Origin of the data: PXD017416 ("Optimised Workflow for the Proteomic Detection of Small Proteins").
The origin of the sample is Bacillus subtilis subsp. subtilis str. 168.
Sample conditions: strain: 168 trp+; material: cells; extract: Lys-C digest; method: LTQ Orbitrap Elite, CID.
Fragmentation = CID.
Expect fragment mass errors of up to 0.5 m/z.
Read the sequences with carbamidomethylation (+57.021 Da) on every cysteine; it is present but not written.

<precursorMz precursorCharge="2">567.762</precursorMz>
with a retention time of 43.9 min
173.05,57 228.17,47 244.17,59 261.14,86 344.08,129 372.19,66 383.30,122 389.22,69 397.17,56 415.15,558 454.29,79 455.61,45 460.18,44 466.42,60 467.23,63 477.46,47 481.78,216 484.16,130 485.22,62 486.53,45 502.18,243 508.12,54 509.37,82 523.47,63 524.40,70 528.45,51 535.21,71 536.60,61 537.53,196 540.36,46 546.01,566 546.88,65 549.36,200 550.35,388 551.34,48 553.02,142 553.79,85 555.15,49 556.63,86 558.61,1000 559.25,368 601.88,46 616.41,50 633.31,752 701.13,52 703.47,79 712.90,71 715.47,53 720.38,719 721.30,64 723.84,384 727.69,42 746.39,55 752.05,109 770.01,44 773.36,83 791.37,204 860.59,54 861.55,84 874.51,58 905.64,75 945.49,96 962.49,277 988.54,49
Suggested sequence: [Carbamyl]-EGNASPFQNK
Posterior probability: 0.90
PTMs: carbamylation on the N-terminus
Elemental formula: C47H71N15O18
Intensity explained: 52%
Cleavages seen: 7 of 9
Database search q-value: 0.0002
From protein: Uncharacterized protein YjoA (yjoA, O34334)
Organism: Bacillus subtilis
Stretches of unproven order: G2-N3, P6-F7
Peaks accounted for: 558.61 -> prec-H2O^2+ | 633.31 -> y5 | 720.38 -> y6 | 415.15 -> b4 | 962.49 -> y9 | 502.18 -> b5 | 481.78 -> y9^2+ | 791.37 -> y7 | 484.16 -> b5-H2O | 344.08 -> b3 | 945.49 -> y9-NH3 | 261.14 -> y2 | 773.36 -> y7-H2O | 389.22 -> y3 | 372.19 -> y3-NH3 | 721.30 -> y6 M+1 | 244.17 -> y2-NH3 | 173.05 -> b1 | 397.17 -> b4-H2O | 746.39 -> b7 | 988.54 -> b9